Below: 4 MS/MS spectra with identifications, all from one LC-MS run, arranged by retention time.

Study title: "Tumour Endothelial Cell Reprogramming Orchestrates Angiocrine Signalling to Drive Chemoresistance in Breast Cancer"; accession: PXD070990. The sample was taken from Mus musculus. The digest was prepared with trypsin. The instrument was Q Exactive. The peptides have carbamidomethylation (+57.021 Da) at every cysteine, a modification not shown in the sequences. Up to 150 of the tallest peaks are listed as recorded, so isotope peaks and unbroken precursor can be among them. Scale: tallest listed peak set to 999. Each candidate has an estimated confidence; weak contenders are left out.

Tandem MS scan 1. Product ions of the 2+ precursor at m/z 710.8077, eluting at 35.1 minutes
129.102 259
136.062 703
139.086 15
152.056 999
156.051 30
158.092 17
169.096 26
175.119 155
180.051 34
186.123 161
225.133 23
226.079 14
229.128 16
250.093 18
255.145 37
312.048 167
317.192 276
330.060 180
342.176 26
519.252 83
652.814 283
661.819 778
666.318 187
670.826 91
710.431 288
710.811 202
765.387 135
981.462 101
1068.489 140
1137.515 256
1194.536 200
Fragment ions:
y1 175.119
y3 317.192
y5 519.252
y6 666.318
y7 765.387
y9 981.462
y10 1068.489
b2 186.123
y1-NH3 158.092
y2-NH3 229.128
y11-H3PO4 1137.515
y12-H3PO4 1194.536
b2-NH3 169.096
b3-H3PO4 255.145
b4-H3PO4 342.176
p-H3PO4++ 661.819
p++ 710.811
Best candidate: KGS[Phospho]SSEVFSDAAR, 0.90; KGSS[Phospho]SEVFSDAAR, 0.10
Organism: Mus musculus | Stretches of unproven order: K1-G2, S5-E6, S9-D10

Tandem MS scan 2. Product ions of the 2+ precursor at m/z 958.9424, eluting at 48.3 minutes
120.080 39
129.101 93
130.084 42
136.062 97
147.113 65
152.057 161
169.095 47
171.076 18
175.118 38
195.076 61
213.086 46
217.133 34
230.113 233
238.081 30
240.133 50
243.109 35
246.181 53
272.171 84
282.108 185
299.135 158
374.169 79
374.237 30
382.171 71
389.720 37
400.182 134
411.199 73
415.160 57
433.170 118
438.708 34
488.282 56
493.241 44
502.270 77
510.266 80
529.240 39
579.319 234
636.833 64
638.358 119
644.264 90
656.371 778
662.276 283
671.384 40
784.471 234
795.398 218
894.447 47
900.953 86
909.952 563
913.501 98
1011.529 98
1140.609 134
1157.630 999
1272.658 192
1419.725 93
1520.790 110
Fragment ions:
y1 147.113
y2 246.181
y3 374.237
y4 488.282
y6 656.371
y7 784.471
y8 913.501
y10 1157.630
y10++ 579.319
y11 1272.658
y11++ 636.833
y12 1419.725
b2 230.113
y1-H2O 129.101
y1-NH3 130.084
y10-NH3 1140.609
y14-H3PO4++ 795.398
b2-NH3 213.086
b3-H3PO4 299.135
b4-H3PO4 400.182
b6-H3PO4 662.276
p-H3PO4++ 909.952
int. PA 169.095
int. NQ 243.109
int. PFE 374.169
int. PANQ 411.199
int. PANQV 510.266
imm. F 120.080
Best candidate: TQS[Phospho]TFDPFEKPANQVK, 0.95
Organism: Mus musculus | Stretches of unproven order: T1-Q2, S3-T4, P7-F8, P11-A12

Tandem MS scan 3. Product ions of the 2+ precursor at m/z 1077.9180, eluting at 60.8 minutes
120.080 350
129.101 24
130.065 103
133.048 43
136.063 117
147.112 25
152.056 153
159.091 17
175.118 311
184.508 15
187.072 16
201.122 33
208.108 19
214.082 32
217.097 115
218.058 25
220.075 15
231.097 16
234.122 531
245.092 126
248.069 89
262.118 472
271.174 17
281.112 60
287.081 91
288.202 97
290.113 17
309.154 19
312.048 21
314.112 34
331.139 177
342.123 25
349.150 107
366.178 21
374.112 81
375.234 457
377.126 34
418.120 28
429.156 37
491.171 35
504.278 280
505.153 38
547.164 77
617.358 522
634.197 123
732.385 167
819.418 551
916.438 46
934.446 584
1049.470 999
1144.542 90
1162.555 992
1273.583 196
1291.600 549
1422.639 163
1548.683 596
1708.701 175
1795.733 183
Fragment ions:
y1 175.118
y2 288.202
y3 375.234
y4 504.278
y5 617.358
y6 732.385
y7 819.418
y8 934.446
y9 1049.470
y10 1162.555
y11 1291.600
y12 1422.639
b2 262.118
b3 349.150
y2-NH3 271.174
y8-H2O 916.438
y10-H2O 1144.542
y11-H2O 1273.583
y14-H3PO4 1548.683
y15-H3PO4 1708.701
y16-H3PO4 1795.733
b2-NH3 245.092
b3-H2O 331.139
b4-H2O 491.171
a2 234.122
int. SL 201.122
int. CG 218.058
int. SC-CO 220.075
int. SC 248.069
imm. F 120.080
Best candidate: NFSCGS[Phospho]MELDDSDLESLR, 0.99
Organism: Mus musculus | Stretches of unproven order: N1-F2, C4-S6

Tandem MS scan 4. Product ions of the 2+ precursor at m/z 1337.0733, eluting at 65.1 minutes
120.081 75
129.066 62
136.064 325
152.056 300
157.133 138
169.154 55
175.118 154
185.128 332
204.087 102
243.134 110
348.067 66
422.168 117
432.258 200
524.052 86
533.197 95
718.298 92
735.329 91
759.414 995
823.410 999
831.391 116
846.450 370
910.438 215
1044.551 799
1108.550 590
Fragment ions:
y1 175.118
y4 432.258
y7 823.410
y8 910.438
y10 1108.550
b2 185.128
b7 735.329
y7-CH4SO 759.414
y8-CH4SO 846.450
y10-CH4SO 1044.551
b7-NH3 718.298
b8-NH3 831.391
a2 157.133
int. LE 243.134
int. YSNG 422.168
imm. F 120.081
Best candidate: ALEYSNGIFDCQS[Phospho]PTSPFM[Oxidation]GSLR, 0.90
Organism: Mus musculus | Stretches of unproven order: A1-L2, E3-G7, I8-S13, P14-T15, P17-M19, G20-L22